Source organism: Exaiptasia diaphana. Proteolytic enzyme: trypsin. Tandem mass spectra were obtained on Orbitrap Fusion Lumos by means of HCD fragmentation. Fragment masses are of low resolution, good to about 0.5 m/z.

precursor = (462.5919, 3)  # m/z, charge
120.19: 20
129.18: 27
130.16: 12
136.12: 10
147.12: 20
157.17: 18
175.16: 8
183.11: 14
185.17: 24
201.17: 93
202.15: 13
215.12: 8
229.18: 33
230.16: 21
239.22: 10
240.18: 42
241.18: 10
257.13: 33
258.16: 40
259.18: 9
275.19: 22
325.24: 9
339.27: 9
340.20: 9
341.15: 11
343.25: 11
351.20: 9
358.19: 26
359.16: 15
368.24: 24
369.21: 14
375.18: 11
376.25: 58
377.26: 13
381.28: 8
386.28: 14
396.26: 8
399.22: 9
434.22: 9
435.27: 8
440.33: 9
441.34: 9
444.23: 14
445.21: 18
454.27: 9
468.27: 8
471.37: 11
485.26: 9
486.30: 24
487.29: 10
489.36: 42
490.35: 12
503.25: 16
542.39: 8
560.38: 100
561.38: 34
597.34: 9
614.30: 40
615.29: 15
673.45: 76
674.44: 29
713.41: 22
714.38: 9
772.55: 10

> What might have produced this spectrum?
  DLEQQVLALTQK [0.99]

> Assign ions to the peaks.
129.18 is y1-H2O, 147.12 is y1, 201.17 is a2, 229.18 is b2, 257.13 is y2-H2O, 258.16 is y2-NH3, 275.19 is y2, 358.19 is b3, 376.25 is y3, 377.26 is y3 13C, 468.27 is b4-H2O, 471.37 is y4-H2O, 486.30 is b4, 487.29 is b4 13C, 489.36 is y4, 490.35 is y4 13C, 542.39 is y5-H2O, 560.38 is y5, 561.38 is y5 13C, 614.30 is b5, 615.29 is b5 13C, 673.45 is y6, 674.44 is y6 13C, 713.41 is b6, 714.38 is b6 13C, 772.55 is y7

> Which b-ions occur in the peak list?
b2, b3, b4, b5 and b6.

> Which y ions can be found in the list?
y1, y2, y3, y4, y5, y6 and y7.